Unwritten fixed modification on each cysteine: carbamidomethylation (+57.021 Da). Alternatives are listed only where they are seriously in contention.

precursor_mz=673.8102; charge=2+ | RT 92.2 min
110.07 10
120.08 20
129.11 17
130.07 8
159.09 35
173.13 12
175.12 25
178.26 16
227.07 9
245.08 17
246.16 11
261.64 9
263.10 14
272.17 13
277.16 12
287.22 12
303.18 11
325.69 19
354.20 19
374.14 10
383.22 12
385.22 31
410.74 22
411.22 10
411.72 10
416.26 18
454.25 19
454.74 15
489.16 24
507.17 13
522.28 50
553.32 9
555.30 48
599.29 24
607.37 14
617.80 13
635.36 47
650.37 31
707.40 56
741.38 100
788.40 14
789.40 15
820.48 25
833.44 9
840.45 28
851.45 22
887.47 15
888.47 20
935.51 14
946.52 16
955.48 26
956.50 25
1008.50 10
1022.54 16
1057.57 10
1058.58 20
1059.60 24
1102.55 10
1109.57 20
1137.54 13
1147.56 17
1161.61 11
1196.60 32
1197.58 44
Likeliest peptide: EDFDVWTAHAR (confident)
Modifications: none
Formula: C60H83N17O19
Calculated mass: 1345.6051 Da
Mass error: +0.5 ppm
Cleavages seen: 9 of 10
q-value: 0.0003
Observed mass: 1345.606 Da
Order not shown by the fragments: E1-D2
Fragment matches:
110.07 10 Imm-H
120.08 20 Imm-F
129.11 17 unknown
130.07 8 unknown
159.09 35 Imm-W
173.13 12 unknown
175.12 25 y1
178.26 16 unknown
227.07 9 b2-H2O
245.08 17 b2
246.16 11 y2
261.64 9 unknown
263.10 14 unknown
272.17 13 unknown
277.16 12 unknown
287.22 12 unknown
303.18 11 unknown
325.69 19 unknown
354.20 19 unknown
374.14 10 b3-H2O
383.22 12 y3
385.22 31 unknown
410.74 22 unknown
411.22 10 unknown
411.72 10 y7-H2O 2+
416.26 18 unknown
454.25 19 y4
454.74 15 unknown
489.16 24 b4-H2O
507.17 13 b4
522.28 50 unknown
553.32 9 unknown
555.30 48 y5
599.29 24 unknown
607.37 14 unknown
617.80 13 unknown
635.36 47 unknown
650.37 31 unknown
707.40 56 unknown
741.38 100 y6
788.40 14 unknown
789.40 15 unknown
820.48 25 unknown
833.44 9 unknown
840.45 28 y7
851.45 22 unknown
887.47 15 unknown
888.47 20 unknown
935.51 14 unknown
946.52 16 unknown
955.48 26 y8
956.50 25 unknown
1008.50 10 unknown
1022.54 16 unknown
1057.57 10 unknown
1058.58 20 unknown
1059.60 24 unknown
1102.55 10 y9
1109.57 20 unknown
1137.54 13 unknown
1147.56 17 unknown
1161.61 11 unknown
1196.60 32 unknown
1197.58 44 unknown

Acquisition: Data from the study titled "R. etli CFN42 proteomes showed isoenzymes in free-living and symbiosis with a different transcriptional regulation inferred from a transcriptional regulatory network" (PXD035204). Sample: Rhizobium etli CFN 42. Sample conditions: strain: CFN42; material: free-living cells; setting: free-living culture; time: 6 h growth; medium: minimal medium with ammonium chloride and succinate. For digestion, trypsin was used. These are HCD spectra acquired on LTQ.